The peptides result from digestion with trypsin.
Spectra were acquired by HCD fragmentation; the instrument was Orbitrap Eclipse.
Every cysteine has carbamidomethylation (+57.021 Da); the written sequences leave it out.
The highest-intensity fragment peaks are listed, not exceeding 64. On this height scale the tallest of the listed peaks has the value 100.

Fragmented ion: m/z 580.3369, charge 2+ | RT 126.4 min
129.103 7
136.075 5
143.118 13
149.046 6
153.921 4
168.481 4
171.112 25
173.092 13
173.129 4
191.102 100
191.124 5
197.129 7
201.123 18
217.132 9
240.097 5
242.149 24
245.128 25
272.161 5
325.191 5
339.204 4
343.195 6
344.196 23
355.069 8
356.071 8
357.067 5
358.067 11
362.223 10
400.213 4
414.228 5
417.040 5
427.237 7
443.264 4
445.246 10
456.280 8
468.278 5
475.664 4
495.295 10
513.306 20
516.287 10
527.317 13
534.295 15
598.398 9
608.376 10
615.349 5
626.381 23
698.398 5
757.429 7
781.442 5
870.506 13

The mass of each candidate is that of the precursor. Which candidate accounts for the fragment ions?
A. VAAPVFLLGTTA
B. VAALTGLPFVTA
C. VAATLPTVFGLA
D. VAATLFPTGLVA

Chosen: B (VAALTGLPFVTA). Tally of matched b and y ions: 4 for A, 8 for B, 4 for C and 4 for D.

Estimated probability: 99%
Fragment assignments:
- 191.102: y2
- 171.112: b2
- 245.128: int(PF)
- 242.149: b3
- 344.196: int(PFV)
- 626.381: b7
- 513.306: b6
- 201.123: int(VT)
- 534.295: y5
- 143.118: a2
- 870.506: b9
- 173.092: y2-H2O
- 608.376: b7-H2O
- 445.246: int(PFVT)
- 495.295: b6-H2O
- 217.132: int(PF-CO)
- 456.280: b5
- 343.195: int(ALTG)
- 272.161: y3-H2O
- 173.129: int(VT-CO)